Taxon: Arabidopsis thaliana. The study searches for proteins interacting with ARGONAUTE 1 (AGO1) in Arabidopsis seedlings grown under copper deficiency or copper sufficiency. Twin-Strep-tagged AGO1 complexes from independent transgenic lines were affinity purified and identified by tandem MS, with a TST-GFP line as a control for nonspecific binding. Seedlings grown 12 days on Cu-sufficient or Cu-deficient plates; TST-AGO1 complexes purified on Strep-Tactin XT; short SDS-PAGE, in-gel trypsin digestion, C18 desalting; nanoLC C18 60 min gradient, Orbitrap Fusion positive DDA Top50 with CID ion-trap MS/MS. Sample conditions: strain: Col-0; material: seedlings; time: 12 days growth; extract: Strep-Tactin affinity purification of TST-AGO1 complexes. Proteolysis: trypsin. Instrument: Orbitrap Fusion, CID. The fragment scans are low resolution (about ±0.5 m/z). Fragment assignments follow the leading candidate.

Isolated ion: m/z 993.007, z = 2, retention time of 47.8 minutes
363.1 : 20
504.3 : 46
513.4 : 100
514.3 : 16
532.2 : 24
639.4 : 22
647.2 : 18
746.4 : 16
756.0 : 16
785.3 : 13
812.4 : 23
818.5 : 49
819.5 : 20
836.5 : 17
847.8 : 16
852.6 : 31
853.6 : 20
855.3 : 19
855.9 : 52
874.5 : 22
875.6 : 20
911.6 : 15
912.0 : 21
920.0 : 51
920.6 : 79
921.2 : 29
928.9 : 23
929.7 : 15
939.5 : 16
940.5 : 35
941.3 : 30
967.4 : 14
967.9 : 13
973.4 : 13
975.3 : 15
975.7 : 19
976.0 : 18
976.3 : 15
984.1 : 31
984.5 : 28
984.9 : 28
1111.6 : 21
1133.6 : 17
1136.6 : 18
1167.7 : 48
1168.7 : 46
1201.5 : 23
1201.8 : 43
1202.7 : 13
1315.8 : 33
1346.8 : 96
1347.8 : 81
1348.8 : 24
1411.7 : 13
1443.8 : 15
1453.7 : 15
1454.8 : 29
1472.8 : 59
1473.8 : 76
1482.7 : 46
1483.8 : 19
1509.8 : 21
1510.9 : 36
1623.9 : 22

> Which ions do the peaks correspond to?
532.2: y5; 647.2: y6; 746.4: y7; 874.5: y8; 1136.6: y10; 1346.8: y12; 1509.8: y13; 855.9: y15 2+; 639.4: b5; 1111.6: b9; 1453.7: b12; 984.1: prec-H2O 2+; 1347.8: y12 iso1

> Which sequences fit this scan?
FKAEYPIFDKVDVNGDK
Conf.: near certain, 99%

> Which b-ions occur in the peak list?
b5, b9 and b12.